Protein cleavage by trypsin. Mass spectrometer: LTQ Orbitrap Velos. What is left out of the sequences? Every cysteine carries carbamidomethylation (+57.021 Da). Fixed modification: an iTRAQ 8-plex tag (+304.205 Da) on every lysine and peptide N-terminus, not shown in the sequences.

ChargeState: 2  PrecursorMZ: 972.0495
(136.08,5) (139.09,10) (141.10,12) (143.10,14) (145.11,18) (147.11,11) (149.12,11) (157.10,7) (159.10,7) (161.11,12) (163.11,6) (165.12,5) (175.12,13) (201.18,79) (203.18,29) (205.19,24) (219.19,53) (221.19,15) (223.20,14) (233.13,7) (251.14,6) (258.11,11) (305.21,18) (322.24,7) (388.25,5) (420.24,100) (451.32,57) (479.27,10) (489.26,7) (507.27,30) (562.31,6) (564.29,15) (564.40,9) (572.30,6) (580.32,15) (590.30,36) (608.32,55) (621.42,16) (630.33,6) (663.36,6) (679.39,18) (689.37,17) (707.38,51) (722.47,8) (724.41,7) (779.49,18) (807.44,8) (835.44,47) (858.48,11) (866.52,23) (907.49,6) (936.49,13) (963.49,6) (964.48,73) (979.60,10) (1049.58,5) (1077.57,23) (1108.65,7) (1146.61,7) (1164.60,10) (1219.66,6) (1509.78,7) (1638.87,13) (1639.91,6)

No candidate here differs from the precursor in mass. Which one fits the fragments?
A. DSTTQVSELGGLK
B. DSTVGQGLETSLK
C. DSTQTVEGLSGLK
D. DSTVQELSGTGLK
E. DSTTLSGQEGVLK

D, sequence DSTVQELSGTGLK. The matched b and y ions number 7 for A, 6 for B, 7 for C, 16 for D and 5 for E.

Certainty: very strong, 99%
Identified fragments: 258.11 internal-QE, 305.21 whole tag, 420.24 b1+, 451.32 y1+, 479.27 a2+, 489.26 b2-H2O+, 507.27 b2+, 564.40 y2+, 580.32 a3+, 590.30 b3-H2O+, 608.32 b3+, 621.42 y3+, 679.39 a4+, 689.37 b4-H2O+, 707.38 b4+, 722.47 y4+, 779.49 y5+, 807.44 a5+, 835.44 b5+, 866.52 y6+, 936.49 a6+, 964.48 b6+, 979.60 y7+, 1049.58 a7+, 1077.57 b7+, 1108.65 y8+, 1164.60 b8+